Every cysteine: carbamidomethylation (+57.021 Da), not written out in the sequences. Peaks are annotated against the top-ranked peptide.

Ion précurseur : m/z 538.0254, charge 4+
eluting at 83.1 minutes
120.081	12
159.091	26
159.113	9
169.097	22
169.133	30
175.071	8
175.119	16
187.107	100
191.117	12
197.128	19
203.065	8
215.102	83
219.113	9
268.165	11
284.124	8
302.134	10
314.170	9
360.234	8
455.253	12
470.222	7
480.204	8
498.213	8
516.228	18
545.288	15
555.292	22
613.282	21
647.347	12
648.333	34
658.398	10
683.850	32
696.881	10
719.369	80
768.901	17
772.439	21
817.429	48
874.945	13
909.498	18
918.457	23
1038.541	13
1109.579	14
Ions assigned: 159.091 = immonium W, 169.133 = PV-CO internal, 175.071 = SD-CO internal, 175.119 = y(1), 187.107 = a(2), 197.128 = PV internal, 203.065 = SD internal, 215.102 = b(2), 268.165 = PVA internal, 284.124 = DVS-H2O internal, 302.134 = DVS internal, 314.170 = b(3), 360.234 = y(3), 455.253 = y(8)++, 498.213 = b(5)-H2O, 516.228 = b(5), 545.288 = y(15)+++, 555.292 = y(10)++, 613.282 = b(6), 648.333 = y(11)++, 658.398 = y(6), 683.850 = y(12)++, 719.369 = y(13)++, 768.901 = y(14)++, 772.439 = y(7), 817.429 = y(15)++, 874.945 = y(16)++, 909.498 = y(8), 918.457 = y(17)++, 1038.541 = y(9), 1109.579 = y(10)
Top candidate: VDVSDPVAAWAEHNANLGKR
Match confidence: 99%
Formula: C93H145N29O30
Intensity explained: 88%
Bond coverage: 15 of 19
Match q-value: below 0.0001
Precursor neutral mass: 2148.072 Da
Order not shown by the fragments: V1-D2, A15-L17, G18-K19

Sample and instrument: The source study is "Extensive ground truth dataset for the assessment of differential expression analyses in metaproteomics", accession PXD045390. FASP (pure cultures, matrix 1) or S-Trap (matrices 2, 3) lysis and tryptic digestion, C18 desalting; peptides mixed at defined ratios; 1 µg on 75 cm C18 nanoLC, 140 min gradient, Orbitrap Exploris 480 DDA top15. The protease used was trypsin. MS/MS on Orbitrap Exploris 480, fragmentation by HCD.